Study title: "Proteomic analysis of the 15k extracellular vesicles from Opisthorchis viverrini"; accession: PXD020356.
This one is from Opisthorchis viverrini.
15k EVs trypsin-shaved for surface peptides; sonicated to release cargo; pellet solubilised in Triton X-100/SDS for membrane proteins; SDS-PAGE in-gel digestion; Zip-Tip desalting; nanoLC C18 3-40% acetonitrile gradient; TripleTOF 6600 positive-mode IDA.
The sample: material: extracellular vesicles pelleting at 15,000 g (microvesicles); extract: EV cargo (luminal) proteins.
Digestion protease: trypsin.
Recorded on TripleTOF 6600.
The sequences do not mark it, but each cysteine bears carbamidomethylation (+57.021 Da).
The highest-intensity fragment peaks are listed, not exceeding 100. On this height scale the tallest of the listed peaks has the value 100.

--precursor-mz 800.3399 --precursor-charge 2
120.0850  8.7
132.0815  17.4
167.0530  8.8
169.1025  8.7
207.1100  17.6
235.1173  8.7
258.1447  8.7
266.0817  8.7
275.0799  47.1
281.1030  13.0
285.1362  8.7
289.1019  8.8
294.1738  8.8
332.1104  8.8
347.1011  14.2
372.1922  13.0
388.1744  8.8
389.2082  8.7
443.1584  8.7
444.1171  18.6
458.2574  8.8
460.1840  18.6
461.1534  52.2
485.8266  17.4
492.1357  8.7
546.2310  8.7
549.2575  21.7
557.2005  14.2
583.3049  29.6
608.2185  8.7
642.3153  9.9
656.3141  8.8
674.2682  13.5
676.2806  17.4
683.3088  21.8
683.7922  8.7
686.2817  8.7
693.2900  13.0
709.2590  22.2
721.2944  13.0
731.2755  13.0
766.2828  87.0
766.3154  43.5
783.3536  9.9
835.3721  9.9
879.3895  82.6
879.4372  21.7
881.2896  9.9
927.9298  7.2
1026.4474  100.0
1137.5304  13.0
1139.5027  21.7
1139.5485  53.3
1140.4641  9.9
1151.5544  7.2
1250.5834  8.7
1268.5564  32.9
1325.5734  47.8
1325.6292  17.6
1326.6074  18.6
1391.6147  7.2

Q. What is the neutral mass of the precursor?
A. Result 1598.665 Da; calc: (m/z − 1.00728) × 2.

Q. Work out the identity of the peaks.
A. [(389.2082, "y3"), (766.2828, "y6"), (879.3895, "y7"), (1026.4474, "y8"), (1139.5485, "y9"), (1268.5564, "y10"), (1325.5734, "y11"), (275.0799, "b2"), (461.1534, "b4"), (721.2944, "b6"), (258.1447, "y2-17"), (372.1922, "y3-17"), (1250.5834, "y10-18"), (444.1171, "b4-17"), (557.2005, "b5-17"), (347.1011, "internal-CGE"), (460.1840, "internal-CGEL")]

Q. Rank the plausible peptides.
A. NCGELFLGCCNQK (confident, 99%)

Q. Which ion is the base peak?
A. m/z 1026.4474 is labelled y8, which refers to the last 8 residues (FLGCCNQK), charge 1+.

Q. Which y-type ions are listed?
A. y3, y6, y7, y8, y9, y10 and y11.

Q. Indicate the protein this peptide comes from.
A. Uncharacterized protein (X801_07152, A0A1S8WRE8), residues 138 to 150; the same sequence is also encoded elsewhere (other genes: 1).